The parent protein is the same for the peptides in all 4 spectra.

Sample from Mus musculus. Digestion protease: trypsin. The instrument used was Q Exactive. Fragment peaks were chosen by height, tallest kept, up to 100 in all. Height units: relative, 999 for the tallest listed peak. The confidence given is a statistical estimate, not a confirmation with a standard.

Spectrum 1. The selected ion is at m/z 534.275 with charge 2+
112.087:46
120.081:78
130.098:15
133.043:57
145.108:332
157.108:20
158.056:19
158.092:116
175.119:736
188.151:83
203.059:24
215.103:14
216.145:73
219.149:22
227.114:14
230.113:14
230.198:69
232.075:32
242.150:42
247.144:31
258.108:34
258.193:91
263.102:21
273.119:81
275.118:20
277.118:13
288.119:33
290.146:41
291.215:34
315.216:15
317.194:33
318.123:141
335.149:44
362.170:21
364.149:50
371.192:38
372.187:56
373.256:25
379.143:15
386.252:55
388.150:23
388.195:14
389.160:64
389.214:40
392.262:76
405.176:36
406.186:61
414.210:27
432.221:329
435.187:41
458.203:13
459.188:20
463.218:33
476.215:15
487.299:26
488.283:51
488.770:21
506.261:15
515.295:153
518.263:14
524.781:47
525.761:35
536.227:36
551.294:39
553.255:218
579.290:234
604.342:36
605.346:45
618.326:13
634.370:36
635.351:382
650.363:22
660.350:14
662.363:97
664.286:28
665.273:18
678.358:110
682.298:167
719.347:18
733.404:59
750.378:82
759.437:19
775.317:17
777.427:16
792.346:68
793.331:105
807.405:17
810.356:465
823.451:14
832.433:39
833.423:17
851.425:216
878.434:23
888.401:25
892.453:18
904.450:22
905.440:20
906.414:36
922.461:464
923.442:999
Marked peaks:
y1: 175.119
y2: 335.149
y3: 406.186
y4: 553.255
y5: 682.298
y6: 810.356
b1: 258.193
b2: 386.252
b3: 515.295
b4: 662.363
b5: 733.404
y1-H2O: 157.108
y1-NH3: 158.092
y2-NH3: 318.123
y3-NH3: 389.160
y4-NH3: 536.227
y5-H2O: 664.286
y5-NH3: 665.273
y6-H2O: 792.346
y6-NH3: 793.331
a1: 230.198
a3: 487.299
a4: 634.370
prec-NH3²⁺: 525.761
internal-FAC(+57.02): 379.143
internal-QEF: 405.176
internal-QEFA: 476.215
R-NH3 immonium: 112.087
F immonium: 120.081
C(cam) immonium: 133.043
tag ion: 145.108
Best hit: (+144.10)-LQEFAC(+57.02)R (very strong)

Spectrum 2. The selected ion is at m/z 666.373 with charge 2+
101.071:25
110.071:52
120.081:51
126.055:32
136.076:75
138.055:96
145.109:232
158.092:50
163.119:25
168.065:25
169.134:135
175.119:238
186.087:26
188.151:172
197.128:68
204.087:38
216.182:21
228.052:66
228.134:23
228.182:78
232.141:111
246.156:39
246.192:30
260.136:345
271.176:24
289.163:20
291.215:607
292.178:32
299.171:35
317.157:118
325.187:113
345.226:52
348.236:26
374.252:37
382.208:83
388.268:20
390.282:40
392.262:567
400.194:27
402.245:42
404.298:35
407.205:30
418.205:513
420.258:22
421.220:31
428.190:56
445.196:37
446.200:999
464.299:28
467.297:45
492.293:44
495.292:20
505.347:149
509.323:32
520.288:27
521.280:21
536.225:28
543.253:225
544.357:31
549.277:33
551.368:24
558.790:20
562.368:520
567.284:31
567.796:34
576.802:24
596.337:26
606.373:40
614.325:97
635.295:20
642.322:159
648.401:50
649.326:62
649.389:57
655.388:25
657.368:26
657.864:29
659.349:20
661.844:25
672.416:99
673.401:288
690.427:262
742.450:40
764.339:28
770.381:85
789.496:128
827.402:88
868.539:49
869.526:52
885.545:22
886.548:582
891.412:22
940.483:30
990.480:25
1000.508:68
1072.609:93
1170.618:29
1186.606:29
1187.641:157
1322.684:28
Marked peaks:
y1: 291.215
y2: 392.262
y3: 505.347
y4: 562.368
y5: 690.427
y6: 789.496
y7: 886.548
y9: 1072.609
b1: 260.136
b2: 317.157
b3: 446.200
b4: 543.253
b5: 642.322
b6: 770.381
b7: 827.402
b8: 940.483
y2-H2O: 374.252
y4-H2O: 544.357
y5-H2O: 672.416
y5-NH3: 673.401
y7-H2O: 868.539
y7-NH3: 869.526
b3-H2O: 428.190
a1: 232.141
a2: 289.163
a3: 418.205
a5: 614.325
prec-H2O²⁺: 657.368
prec-NH3²⁺: 657.864
internal-QG-CO: 158.092
internal-PV-CO: 169.134
internal-QG: 186.087
internal-PV: 197.128
internal-VQ: 228.134
internal-QGL: 299.171
internal-PVQ: 325.187
internal-PVQG: 382.208
internal-PVQGL: 495.292
internal-PVQGLT: 596.337
Q immonium: 101.071
tag ion: 145.109
Best hit: (+144.10)-DGEPVQGLTK(+144.10) (very strong)

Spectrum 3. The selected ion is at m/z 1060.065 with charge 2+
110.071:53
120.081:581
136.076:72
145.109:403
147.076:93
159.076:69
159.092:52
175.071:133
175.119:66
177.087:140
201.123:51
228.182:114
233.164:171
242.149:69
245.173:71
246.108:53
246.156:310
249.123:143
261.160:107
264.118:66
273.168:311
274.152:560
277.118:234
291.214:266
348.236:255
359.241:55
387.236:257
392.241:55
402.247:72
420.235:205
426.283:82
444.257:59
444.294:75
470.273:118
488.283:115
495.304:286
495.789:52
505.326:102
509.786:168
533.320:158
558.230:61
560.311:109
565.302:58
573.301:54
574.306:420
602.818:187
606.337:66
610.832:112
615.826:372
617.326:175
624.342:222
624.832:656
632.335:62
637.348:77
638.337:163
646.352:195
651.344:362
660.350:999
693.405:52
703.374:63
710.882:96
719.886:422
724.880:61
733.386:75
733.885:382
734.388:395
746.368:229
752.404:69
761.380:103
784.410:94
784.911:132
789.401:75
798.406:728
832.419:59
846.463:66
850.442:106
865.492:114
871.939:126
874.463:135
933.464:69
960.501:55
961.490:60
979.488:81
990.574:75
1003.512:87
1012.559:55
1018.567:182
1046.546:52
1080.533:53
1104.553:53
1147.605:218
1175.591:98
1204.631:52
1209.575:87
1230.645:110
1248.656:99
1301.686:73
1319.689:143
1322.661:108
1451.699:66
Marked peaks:
y1: 291.214
y2: 348.236
y3: 495.304
y4: 624.342
y5: 752.404
y6: 865.492
y7: 1012.559
y13²⁺: 850.442
b1: 273.168
b2: 420.235
b3: 533.320
b6: 846.463
b7: 960.501
y4-H2O: 606.337
y5-H2O: 734.388
y12-H2O²⁺: 784.911
a1: 245.173
a2: 392.241
a3: 505.326
F immonium: 120.081
tag ion: 145.109
Best hit: (+144.10)-QFLQGQNFFLQEFGK(+144.10) (very strong)

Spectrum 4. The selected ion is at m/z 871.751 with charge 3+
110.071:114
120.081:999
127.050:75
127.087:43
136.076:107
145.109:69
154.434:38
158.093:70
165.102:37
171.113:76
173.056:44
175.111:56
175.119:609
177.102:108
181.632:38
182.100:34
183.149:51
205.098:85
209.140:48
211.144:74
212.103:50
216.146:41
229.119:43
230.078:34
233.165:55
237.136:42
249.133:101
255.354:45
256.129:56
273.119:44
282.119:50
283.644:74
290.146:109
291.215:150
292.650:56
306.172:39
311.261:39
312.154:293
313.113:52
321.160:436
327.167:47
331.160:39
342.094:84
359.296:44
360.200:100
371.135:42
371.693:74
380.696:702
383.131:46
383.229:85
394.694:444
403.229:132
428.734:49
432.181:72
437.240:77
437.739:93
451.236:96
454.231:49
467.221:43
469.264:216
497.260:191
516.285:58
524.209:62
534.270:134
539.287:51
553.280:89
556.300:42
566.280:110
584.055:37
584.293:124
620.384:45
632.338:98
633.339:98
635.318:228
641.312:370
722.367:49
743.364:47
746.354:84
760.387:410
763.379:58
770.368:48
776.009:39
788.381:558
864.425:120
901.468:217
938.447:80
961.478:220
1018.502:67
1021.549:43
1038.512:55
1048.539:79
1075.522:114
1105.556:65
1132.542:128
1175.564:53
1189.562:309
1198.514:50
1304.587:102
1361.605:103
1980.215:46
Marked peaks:
y1: 175.119
y2: 290.146
y3: 403.229
y4: 534.270
y5: 635.318
y6: 763.379
y7: 864.425
y8: 961.478
y9: 1018.502
y10: 1075.522
y11: 1132.542
y12: 1189.562
y13: 1304.587
y14: 1361.605
b2: 360.200
b3: 497.260
b3²⁺: 249.133
b4: 584.293
b4²⁺: 292.650
b5: 641.312
b5²⁺: 321.160
b6: 788.381
b6²⁺: 394.694
b7: 901.468
b7²⁺: 451.236
b8: 1048.539
b9: 1105.556
b9²⁺: 553.280
y1-NH3: 158.093
y2-NH3: 273.119
y6-NH3: 746.354
b4-H2O: 566.280
b4-H2O²⁺: 283.644
b5-H2O²⁺: 312.154
b6-H2O: 770.368
a3: 469.264
a4: 556.300
a6: 760.387
internal-GD: 173.056
internal-GF-CO: 177.102
internal-GF: 205.098
internal-GGP: 212.103
internal-LD: 229.119
internal-GDG: 230.078
internal-GPT: 256.129
internal-HSG: 282.119
internal-PTQ: 327.167
internal-TQT: 331.160
H immonium: 110.071
F immonium: 120.081
tag ion: 145.109
Best hit: (+144.10)-TNHSGFLFGFGDGGGGPTQTMLDR (very strong)

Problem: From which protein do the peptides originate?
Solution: Alpha-mannosidase 2C1 (Man2c1, Q91W89).

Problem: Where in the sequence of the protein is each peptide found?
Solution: DGEPVQGLTK (111-120), LQEFACR (316-322), QFLQGQNFFLQEFGK (348-362), TNHSGFLFGFGDGGGGPTQTMLDR (451-474).

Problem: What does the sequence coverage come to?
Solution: 56 of 1039 residues (5%).